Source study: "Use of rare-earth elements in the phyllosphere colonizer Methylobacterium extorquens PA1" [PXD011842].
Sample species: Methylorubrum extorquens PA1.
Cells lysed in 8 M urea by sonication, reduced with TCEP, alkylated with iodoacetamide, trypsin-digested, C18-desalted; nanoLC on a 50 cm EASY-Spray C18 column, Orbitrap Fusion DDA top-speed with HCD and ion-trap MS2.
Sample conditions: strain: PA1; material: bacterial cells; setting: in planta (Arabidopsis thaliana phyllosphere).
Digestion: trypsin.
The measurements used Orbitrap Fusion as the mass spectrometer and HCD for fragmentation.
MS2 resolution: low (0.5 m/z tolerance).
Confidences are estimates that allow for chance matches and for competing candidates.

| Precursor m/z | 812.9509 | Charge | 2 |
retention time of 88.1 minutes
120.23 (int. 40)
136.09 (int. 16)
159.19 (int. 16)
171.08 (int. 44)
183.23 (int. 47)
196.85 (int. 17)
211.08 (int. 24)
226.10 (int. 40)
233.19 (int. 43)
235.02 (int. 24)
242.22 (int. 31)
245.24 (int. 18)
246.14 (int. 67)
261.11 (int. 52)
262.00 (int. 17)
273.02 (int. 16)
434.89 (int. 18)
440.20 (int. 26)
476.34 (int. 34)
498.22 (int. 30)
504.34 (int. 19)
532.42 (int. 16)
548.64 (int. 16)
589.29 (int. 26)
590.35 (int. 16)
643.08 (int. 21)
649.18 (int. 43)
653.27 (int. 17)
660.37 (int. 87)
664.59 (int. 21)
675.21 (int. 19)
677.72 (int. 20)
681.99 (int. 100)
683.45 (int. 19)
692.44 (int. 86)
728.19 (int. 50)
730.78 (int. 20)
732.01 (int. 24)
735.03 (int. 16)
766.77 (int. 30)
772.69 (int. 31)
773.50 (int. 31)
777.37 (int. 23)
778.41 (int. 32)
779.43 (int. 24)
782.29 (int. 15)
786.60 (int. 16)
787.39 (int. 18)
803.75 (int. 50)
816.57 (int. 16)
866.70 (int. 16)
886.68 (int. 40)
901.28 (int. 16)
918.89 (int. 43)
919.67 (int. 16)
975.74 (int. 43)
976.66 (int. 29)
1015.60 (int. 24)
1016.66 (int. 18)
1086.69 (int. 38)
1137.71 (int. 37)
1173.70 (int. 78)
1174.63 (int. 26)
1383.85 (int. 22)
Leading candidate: GLAPLSAELIALDDAR
ID confidence: 99%
PTMs: none
Backbone bonds with an ion: 11 of 15
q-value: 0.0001
Source protein: Serine--tRNA ligase (serS, A9VY49)
Taxon: Methylorubrum extorquens
Residues whose order the peaks leave open: G1-L2, P4-L5, A15-R16
Matched peaks: y2 = 246.14, y4 = 476.34, y5 = 589.29, y6 = 660.37, y7 = 773.50, y8 = 886.68, y9 = 1015.60, y10 = 1086.69, y11 = 1173.70, y13 = 1383.85, y13²⁺ = 692.44, y14²⁺ = 728.19, b2 = 171.08, b3 = 242.22, y8-H2O²⁺ = 434.89, y13-H2O²⁺ = 683.45, precursor-H2O²⁺ = 803.75, y9+i = 1016.66, y11+i = 1174.63